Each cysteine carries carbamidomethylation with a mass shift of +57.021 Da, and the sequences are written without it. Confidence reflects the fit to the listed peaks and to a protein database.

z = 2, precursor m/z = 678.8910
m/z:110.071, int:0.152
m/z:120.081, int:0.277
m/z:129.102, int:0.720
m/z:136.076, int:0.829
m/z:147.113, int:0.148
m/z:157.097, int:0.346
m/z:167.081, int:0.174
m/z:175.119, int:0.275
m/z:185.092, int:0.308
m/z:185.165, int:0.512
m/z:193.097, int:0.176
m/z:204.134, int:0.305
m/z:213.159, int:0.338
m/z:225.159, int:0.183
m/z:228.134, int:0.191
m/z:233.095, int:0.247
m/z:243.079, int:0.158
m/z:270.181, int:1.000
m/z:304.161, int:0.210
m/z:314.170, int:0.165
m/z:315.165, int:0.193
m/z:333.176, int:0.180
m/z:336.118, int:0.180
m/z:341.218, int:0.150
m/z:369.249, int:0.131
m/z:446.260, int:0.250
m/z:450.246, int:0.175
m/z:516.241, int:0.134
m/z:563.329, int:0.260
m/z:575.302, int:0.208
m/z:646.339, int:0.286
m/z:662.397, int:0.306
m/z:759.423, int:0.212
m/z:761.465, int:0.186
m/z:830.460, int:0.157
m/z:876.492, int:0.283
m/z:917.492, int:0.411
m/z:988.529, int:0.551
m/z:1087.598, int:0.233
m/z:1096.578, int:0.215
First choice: GVIVASALAELQ[+0.9840]GK (prob. 99%)
PTMs: deamidation on Q12
Error: +1.0 ppm
Share of listed intensity explained: 57%
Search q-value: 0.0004
Protein match: Alanine--glyoxylate aminotransferase 1 (COPRO5265_1352, B5Y5X4)
Observed mass: 1355.767 Da
Residues whose order the peaks leave open: G1-V2
Marked peaks:
b(3): 270.181
a(2): 129.102
y(10): 988.529
internal-VI-CO: 185.165
y(9): 917.492
b(2): 157.097
internal-VI: 213.159
y(2): 204.134
y(6): 646.339
y(4): 446.260
y(11): 1087.598
y(7): 759.423
y(5): 575.302
y(3)-H2O: 315.165
y(3): 333.176
y(9)-H2O++: 450.246
internal-LAE: 314.170
y(8): 830.460
y(1): 147.113
b(4): 369.249

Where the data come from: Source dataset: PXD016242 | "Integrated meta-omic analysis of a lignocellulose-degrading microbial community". Sample details: organism: SEM1b microbial consortium (Ruminiclostridium thermocellum, Coprothermobacter proteolyticus, Methanothermobacter thermautotrophicus and others); material: cells from culture; medium: spruce cellulose medium; time: 13 h. Enzymatic digestion was performed using trypsin. Instrument = Q Exactive; fragmentation = HCD.